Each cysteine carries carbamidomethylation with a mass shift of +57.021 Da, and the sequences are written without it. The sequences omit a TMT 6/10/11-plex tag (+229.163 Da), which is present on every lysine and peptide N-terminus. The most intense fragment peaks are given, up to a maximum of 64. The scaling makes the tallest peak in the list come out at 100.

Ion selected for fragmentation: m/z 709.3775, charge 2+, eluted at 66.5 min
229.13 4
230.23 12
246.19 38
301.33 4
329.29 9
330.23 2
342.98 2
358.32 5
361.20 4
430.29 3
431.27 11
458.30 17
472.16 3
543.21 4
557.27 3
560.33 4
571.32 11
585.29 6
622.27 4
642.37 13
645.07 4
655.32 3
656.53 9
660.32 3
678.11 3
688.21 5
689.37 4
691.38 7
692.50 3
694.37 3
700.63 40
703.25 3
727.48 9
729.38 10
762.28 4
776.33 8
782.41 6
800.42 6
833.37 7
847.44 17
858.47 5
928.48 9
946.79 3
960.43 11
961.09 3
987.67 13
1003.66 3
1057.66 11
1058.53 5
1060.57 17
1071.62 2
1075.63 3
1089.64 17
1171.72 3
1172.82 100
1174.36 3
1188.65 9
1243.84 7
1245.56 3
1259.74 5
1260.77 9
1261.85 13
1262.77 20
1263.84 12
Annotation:
  1172.82 b9
  700.63 prec-H2O 2+
  246.19 y2
  1089.64 y10
  458.30 b2
  847.44 y8
  642.37 b4
  1057.66 b8
  571.32 b3
  960.43 y9
  729.38 b5
  329.29 b1
  928.48 b7
  776.33 y7
  1243.84 b10
  782.41 b6-H2O
  800.42 b6
  1058.53 b8 iso1
  229.13 y2-NH3
  301.33 a1
  361.20 y3
  430.29 a2
  1071.62 y10-H2O
Possible identities:
1. VELASAQEDAR	secure, 99%
Theoretical neutral mass: 1416.7412 Da | Share of listed intensity explained: 59% | Backbone bonds with an ion: 10 of 10 | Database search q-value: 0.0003 | From protein: Uncharacterized protein (PAPYR_3815, A0ABQ8ULL7) | Position in protein: 252-262

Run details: Taxonomy: Paratrimastix pyriformis. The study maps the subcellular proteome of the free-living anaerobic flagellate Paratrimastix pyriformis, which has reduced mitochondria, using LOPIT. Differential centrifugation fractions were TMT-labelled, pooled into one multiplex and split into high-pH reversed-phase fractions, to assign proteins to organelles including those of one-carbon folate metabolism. Digest: trypsin. The fragmentation method was CID, and the measurements were made on Orbitrap Fusion. Fragment m/z values are accurate only to about 0.5.